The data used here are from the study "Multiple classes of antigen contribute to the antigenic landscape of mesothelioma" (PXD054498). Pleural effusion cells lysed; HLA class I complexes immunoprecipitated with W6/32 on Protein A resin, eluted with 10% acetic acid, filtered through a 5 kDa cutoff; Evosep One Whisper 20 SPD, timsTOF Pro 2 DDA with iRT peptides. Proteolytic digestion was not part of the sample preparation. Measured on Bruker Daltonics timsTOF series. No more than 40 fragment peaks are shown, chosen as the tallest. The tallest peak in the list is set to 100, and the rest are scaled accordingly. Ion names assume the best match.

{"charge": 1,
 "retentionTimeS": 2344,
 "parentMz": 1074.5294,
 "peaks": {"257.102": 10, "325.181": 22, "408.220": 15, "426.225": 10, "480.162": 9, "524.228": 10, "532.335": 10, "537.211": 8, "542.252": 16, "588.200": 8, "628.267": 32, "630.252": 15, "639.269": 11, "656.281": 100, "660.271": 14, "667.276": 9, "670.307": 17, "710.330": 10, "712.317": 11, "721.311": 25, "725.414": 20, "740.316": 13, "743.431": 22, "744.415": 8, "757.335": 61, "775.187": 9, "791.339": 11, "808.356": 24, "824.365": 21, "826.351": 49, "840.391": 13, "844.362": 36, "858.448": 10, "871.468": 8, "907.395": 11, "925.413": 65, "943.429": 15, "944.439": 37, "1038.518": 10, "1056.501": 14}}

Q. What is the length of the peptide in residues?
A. The peptide has 10 residues.

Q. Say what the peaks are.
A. 532.335 [y5] | 743.431 [y7] | 858.448 [y8] | 656.281 [b6] | 757.335 [b7] | 844.362 [b8] | 943.429 [b9] | 725.414 [y7-H2O] | 639.269 [b6-NH3] | 740.316 [b7-NH3] | 826.351 [b8-H2O] | 925.413 [b9-H2O] | 1056.501 [prec-H2O] | 325.181 [PNL internal] | 426.225 [PNLT internal]

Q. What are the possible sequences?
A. SEDPNLTSVL [secure, 99%]

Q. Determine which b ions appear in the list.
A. b6, b7, b8 and b9.

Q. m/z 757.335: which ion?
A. Identity of m/z 757.335: b7 - the first 7 residues (SEDPNLT), charge 1+.

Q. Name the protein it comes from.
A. Ubiquitin-conjugating enzyme E2 Q2 (UBE2Q2, Q8WVN8), residues 74 to 83.